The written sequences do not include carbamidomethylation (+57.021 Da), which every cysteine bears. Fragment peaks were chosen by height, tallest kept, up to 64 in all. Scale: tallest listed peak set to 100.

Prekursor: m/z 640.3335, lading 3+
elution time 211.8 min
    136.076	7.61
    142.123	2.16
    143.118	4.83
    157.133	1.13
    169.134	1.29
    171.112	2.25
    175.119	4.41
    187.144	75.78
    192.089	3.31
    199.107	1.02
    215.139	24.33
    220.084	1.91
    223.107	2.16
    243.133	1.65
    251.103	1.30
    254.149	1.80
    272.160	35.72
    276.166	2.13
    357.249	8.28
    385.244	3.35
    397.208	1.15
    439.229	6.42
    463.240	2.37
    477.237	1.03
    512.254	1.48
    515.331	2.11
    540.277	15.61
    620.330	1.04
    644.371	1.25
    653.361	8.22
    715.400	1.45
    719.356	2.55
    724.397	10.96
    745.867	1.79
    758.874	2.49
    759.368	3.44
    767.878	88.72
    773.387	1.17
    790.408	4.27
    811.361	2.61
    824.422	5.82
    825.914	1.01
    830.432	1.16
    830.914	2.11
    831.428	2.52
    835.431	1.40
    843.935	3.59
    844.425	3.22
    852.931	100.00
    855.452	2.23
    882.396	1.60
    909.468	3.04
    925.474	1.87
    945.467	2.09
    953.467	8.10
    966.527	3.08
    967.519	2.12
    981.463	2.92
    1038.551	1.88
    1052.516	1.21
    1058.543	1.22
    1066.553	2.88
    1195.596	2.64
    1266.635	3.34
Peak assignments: none made
Candidates, best first: unassigned

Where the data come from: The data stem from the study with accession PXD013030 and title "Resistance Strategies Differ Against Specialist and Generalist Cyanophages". Cleavage enzyme: trypsin. Instrument and fragmentation method: Q Exactive, HCD.